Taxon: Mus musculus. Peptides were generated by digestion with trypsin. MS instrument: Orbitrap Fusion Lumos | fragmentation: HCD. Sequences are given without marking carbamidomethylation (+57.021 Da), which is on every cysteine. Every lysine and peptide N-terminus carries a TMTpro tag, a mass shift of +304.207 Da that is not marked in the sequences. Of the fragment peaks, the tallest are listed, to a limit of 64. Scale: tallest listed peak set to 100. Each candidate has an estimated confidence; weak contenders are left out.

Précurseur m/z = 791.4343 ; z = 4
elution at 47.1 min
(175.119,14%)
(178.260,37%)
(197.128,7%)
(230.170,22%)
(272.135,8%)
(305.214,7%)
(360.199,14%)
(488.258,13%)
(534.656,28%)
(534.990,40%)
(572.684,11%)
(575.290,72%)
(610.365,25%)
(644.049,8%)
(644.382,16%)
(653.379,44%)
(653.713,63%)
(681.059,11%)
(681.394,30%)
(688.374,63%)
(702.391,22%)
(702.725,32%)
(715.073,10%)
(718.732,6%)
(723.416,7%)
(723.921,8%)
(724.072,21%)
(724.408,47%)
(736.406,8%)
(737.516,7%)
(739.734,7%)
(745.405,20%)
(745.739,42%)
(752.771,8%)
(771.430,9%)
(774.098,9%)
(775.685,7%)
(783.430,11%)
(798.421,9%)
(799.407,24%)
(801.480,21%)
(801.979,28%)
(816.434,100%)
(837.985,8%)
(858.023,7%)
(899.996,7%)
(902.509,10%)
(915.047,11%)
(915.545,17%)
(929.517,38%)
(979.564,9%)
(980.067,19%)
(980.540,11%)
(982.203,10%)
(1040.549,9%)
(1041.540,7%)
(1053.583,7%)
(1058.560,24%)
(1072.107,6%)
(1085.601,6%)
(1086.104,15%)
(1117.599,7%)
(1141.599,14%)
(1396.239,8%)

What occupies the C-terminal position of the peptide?
Arginine, written R.

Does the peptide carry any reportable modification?
Yes: oxidation on M10.

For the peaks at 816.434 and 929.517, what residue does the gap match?
The gap amounts to 113.083; the matching residue is leucine or isoleucine (L/I) at residue mass 113.084.

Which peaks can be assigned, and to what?
175.119 (y1 +R), 360.199 (y3 +AN), 488.258 (y4 +Q), 575.290 (y5 +S), 688.374 (y6 +L), 816.434 (y7 +Q), 929.517 (y8 +I), 1058.560 (y9 +E), 737.516 (b1 +K), 801.480 (b6^2), 534.656 (b6^3), 858.023 (b7^2 +L), 915.047 (b8^2 +N), 610.365 (b8^3), 979.564 (b9^2 +E), 653.379 (b9^3), 702.391 (b10^3 +M[+15.9949]), 1117.599 (b11^2 +E), 745.405 (b11^3), 272.135 (y2-17), 798.421 (y7-18), 799.407 (y7-17), 1040.549 (y9-18), 1041.540 (y9-17), 1141.599 (y10-64), 305.214 (tag ion), 534.990 (b6^3 13C), 653.713 (b9^3 13C), 702.725 (b10^3 13C), 745.739 (b11^3 13C), 801.979 (b6^2 13C), 915.545 (b8^2 13C), 980.067 (b9^2 13C)

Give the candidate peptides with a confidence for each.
{"KKMEGDLNEM[+15.9949]EIQLSQANR": 0.99}

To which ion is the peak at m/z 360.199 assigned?
The annotation at m/z 360.199 is y3, which stands for the last 3 residues (ANR), charge 1+.